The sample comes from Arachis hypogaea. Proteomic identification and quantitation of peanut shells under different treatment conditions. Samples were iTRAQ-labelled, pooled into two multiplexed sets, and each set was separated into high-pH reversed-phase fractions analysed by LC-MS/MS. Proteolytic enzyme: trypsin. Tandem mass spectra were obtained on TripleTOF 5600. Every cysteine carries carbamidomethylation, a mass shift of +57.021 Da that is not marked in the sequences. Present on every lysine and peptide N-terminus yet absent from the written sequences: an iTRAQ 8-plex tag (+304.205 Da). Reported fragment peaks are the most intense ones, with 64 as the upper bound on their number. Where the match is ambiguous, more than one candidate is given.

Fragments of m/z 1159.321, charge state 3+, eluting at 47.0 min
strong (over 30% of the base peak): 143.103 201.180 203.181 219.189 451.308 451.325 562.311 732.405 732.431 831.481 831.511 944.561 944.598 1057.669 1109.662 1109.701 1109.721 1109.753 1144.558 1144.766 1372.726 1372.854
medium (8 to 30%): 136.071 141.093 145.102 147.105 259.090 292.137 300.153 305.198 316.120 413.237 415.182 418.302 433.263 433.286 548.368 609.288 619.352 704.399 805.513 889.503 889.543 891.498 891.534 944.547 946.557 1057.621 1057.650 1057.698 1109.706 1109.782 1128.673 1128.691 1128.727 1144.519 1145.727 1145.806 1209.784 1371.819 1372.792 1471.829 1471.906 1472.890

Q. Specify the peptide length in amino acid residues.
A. 22 residues in total.

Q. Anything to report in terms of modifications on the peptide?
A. The answer is no.

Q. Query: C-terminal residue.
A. Lysine, written K.

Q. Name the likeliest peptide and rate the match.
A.
1) QEGLVLLADEVYQENVYVPEKK: 99%

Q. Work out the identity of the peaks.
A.
m/z 944.561: b6
m/z 831.481: b5
m/z 1109.721: y4
m/z 562.311: b2
m/z 732.431: b4
m/z 451.325: y1
m/z 433.263: b1
m/z 1057.650: b7
m/z 415.182: int(ADEV)
m/z 300.153: int(EGL)
m/z 1372.792: y18 2+
m/z 1471.829: b11
m/z 1128.691: b8
m/z 1371.819: y6
m/z 413.237: int(LLAD)

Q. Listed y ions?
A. y1, y4, y6 and y18.

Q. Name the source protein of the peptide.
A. alanine transaminase (Ahy_A02g009562, A0A445EHH3), residues 321 to 342; it is shared, with other genes numbering 1.

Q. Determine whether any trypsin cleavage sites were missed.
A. The count is 1, after K21.

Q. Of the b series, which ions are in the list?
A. b1, b2, b4, b5, b6, b7, b8 and b11.